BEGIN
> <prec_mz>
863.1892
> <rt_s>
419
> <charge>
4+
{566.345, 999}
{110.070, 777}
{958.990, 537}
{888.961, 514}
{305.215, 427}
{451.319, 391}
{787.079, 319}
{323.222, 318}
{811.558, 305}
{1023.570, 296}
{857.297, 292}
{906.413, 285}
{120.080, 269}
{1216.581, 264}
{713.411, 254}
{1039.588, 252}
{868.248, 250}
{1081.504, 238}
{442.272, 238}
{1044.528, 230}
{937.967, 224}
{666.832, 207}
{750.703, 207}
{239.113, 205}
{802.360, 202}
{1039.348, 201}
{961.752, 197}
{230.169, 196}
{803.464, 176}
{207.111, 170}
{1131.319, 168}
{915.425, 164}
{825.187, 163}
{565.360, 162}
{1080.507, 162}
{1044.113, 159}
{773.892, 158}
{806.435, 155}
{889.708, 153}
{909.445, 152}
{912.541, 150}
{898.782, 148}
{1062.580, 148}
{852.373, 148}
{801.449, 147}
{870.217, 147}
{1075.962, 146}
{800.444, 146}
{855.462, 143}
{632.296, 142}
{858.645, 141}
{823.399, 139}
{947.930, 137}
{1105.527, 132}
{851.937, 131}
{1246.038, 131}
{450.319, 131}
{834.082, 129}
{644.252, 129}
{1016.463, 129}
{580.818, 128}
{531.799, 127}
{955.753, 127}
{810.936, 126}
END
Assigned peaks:
mz,ion
451.319,y1
565.360,y2
803.464,y4
1062.580,y7
531.799,y7++
1023.570,b6
580.818,b7++
773.892,b11++
851.937,b13++
909.445,b14++
937.967,b15++
1080.507,b18++
110.070,immonium H
305.215,cleaved tag
Best hit: (+304.21)-YSVLQQHAEAN(+0.98)GVDGVDALDTASHTNK(+304.21)
Conf.: 0.85
Precursor mass error: -2.3 ppm; Share of listed intensity explained: 24%; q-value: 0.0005; Source protein: Sortilin (SORT1, Q99523); Location: 792-818; Neutral mass: 3448.728 Da; Order not fixed by the main ion series: Y1-Q6, A8-N11, G12-V13, V16-A18, L19-D20, T21-S23, H24-T25

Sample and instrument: Taxon: Homo sapiens. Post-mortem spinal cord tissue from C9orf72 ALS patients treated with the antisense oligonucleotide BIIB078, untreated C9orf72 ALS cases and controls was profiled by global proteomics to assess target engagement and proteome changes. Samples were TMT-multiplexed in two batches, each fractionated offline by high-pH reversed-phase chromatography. Protein digestion was performed with trypsin. Fragmentation: HCD; instrument: Orbitrap Astral.